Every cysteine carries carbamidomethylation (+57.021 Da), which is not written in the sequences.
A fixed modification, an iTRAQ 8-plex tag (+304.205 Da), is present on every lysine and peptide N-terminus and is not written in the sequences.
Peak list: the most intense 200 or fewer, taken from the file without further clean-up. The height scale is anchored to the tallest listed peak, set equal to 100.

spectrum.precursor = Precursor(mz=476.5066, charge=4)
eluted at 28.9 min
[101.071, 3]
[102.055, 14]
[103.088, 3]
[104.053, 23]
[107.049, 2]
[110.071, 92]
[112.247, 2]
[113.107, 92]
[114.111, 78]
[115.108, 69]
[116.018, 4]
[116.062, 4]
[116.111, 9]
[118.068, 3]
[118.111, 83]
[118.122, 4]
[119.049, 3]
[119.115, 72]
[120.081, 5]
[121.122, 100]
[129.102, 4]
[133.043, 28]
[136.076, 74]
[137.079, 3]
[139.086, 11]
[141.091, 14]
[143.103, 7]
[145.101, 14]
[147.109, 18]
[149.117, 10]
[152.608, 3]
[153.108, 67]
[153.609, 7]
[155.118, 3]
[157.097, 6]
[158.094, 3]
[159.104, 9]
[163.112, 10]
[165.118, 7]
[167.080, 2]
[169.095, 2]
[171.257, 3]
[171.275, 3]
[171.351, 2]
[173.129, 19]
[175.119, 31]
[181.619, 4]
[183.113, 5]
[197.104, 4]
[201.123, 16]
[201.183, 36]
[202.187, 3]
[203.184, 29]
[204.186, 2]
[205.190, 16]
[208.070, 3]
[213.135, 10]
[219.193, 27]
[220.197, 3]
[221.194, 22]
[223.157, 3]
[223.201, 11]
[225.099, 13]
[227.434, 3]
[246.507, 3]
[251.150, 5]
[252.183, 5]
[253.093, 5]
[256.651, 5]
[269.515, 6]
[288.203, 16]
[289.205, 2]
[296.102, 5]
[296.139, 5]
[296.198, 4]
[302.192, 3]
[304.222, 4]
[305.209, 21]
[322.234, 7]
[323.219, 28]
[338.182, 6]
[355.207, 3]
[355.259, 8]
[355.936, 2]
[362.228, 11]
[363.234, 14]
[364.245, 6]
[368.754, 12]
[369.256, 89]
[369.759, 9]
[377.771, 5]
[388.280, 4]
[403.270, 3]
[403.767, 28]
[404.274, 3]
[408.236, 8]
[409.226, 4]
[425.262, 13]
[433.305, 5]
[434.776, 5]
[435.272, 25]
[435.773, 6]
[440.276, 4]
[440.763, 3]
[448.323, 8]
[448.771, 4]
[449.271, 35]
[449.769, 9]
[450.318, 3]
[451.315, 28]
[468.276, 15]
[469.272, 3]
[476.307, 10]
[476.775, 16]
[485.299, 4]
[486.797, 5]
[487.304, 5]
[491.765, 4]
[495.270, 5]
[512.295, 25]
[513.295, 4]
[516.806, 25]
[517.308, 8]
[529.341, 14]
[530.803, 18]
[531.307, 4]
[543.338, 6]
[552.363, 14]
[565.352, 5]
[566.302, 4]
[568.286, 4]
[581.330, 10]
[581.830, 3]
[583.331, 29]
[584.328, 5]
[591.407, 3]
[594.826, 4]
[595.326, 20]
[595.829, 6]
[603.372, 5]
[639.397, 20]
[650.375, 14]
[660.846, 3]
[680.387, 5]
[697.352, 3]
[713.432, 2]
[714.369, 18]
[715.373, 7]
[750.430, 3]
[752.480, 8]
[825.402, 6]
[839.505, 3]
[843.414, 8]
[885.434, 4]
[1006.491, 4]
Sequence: KCYEMASHLR (prob. 0.99)
Calculated monoisotopic mass: 1902.0065 Da; Cleavages seen: 9 of 9; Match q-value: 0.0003; Organism: Capra hircus; Order taken from the database: none
Assigned peaks: 175.119 y1; 288.203 y2; 425.262 y3; 213.135 y3^2+; 512.295 y4; 256.651 y4^2+; 583.331 y5; 714.369 y6; 843.414 y7; 1006.491 y8; 369.256 b1^2+; 449.271 b2^2+; 530.803 b3^2+; 595.326 b4^2+; 660.846 b5^2+; 158.094 y1-NH3; 408.236 y3-NH3; 495.270 y4-NH3; 566.302 y5-NH3; 697.352 y6-NH3; 825.402 y7-H2O; 440.276 b2-H2O^2+; 440.763 b2-NH3^2+; 338.182 int. SHL; 102.055 immonium E; 104.053 immonium M; 110.071 immonium H; 133.043 immonium C(cam); 136.076 immonium Y; 113.107 tag reporter; 114.111 tag reporter; 115.108 tag reporter; 116.111 tag reporter; 118.111 tag reporter; 118.122 tag reporter; 119.115 tag reporter; 121.122 tag reporter; 137.079 immonium Y isotope; 289.205 y2 isotope; 369.759 b1^2+ isotope; 449.769 b2^2+ isotope; 513.295 y4 isotope; 531.307 b3^2+ isotope; 595.829 b4^2+ isotope; 715.373 y6 isotope

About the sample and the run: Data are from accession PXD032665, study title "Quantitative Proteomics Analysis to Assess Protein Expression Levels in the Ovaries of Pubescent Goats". Taxonomy: Capra hircus. Experimental condition: strain: Anhui white goat; material: ovary; itraq mix: prepubertal and pubertal ovaries. Enzymatic digestion was performed using trypsin. Spectra from Q Exactive HF.